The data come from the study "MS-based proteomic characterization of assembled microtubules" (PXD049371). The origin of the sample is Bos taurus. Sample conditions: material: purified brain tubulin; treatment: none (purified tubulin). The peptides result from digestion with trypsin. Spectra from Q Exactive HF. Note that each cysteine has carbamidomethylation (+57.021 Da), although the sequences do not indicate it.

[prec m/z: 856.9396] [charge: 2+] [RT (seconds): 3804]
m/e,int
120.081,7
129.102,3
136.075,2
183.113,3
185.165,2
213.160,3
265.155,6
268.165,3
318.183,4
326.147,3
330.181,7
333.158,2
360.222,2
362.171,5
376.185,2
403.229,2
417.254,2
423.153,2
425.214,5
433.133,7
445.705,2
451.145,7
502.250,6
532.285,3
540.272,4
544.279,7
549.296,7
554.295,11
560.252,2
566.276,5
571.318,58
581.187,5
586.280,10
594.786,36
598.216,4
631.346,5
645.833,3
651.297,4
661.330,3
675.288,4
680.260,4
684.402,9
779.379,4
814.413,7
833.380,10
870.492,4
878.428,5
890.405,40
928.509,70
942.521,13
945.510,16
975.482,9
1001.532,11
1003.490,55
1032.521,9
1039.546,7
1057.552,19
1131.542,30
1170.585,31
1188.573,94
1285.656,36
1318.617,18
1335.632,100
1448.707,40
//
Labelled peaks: 265.16 (y2), 833.38 (b7), 890.41 (b8), 445.71 (b8 2+), 1003.49 (b9), 502.25 (b9 2+), 1131.54 (b10), 566.28 (b10 2+), 1188.57 (b11), 594.79 (b11 2+), 1335.63 (b12), 1448.71 (b13), 554.30 (b5-H2O), 586.28 (b11-NH3 2+), 1318.62 (b12-NH3), 185.17 (int(LV-CO)), 213.16 (int(LV)), 318.18 (int(GFL)), 333.16 (int(QGF)), 120.08 (F immonium)
Peptide: KLSDQCTGLQGFLVF [99%]
Modified residues: only the fixed ones | Chemical formula: C77H121N19O23S | Theoretical neutral mass: 1711.8603 Da | Mass error: +2.5 ppm | Explained intensity: 53% | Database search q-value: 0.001 | Organism: Bos taurus | Order taken from the database: K1-T7, V14-F15